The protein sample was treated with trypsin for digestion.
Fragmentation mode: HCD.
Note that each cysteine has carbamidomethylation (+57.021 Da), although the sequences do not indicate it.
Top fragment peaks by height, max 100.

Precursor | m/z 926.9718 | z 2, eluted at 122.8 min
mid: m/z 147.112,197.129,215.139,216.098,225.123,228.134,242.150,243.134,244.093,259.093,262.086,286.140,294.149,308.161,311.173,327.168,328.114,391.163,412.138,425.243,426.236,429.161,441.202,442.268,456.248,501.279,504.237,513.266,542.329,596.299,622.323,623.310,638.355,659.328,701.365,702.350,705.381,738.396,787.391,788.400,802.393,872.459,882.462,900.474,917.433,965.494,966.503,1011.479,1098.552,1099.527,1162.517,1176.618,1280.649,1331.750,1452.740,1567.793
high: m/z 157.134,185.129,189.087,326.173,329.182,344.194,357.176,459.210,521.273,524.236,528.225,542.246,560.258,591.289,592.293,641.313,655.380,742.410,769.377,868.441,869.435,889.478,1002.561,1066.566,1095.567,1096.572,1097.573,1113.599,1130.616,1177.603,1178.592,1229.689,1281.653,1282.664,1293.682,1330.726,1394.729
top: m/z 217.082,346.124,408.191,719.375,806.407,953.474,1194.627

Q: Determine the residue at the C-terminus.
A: That is lysine (K).

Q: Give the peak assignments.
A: 147.112: y(1)+ +K, 294.149: y(2)+ +M[Oxidation], 408.191: y(3)+ +N, 521.273: y(4)+ +I, 622.323: y(5)+ +T, 719.375: y(6)+ +P, 806.407: y(7)+ +S, 953.474: y(8)+ +F, 1066.566: y(9)+ +L, 1194.627: y(10)+ +Q, 1293.682: y(11)+ +V, 1394.729: y(12)+ +T, 217.082: b(2)+ +SE, 346.124: b(3)+ +E, 459.210: b(4)+ +L, 560.258: b(5)+ +T, 659.328: b(6)+ +V, 787.391: b(7)+ +Q, 900.474: b(8)+ +L, 344.194: y(3)-CH4SO+, 391.163: y(3)-NH3+, 655.380: y(6)-CH4SO+, 701.365: y(6)-H2O+, 702.350: y(6)-NH3+, 742.410: y(7)-CH4SO+, 788.400: y(7)-H2O+, 889.478: y(8)-CH4SO+, 1002.561: y(9)-CH4SO+, 1130.616: y(10)-CH4SO+, 1176.618: y(10)-H2O+, 1177.603: y(10)-NH3+, 1229.689: y(11)-CH4SO+, 328.114: b(3)-H2O+, 441.202: b(4)-H2O+, 542.246: b(5)-H2O+, 641.313: b(6)-H2O+, 769.377: b(7)-H2O+, 882.462: b(8)-H2O+, 189.087: a(2)+, 197.129: int(LT-H2O), 215.139: int(LT), 225.123: int(EL-H2O), 228.134: int(VQ), 242.150: int(QL), 243.134: int(EL), 259.093: int(EE), 262.086: int(NM[Oxidation]), 286.140: int(SPT), 311.173: int(TVQ-H2O), 329.182: int(TVQ), 426.236: int(PTIN), 442.268: int(LTVQ)

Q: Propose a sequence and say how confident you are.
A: SEELTVQLFSPTINM[Oxidation]K
Assignment confidence: 99%
Not ruled out: -

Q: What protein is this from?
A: Lipoprotein (B9G79_09185, A0A1Z3N8E2, Bdellovibrio bacteriovorus), residues 47 to 62.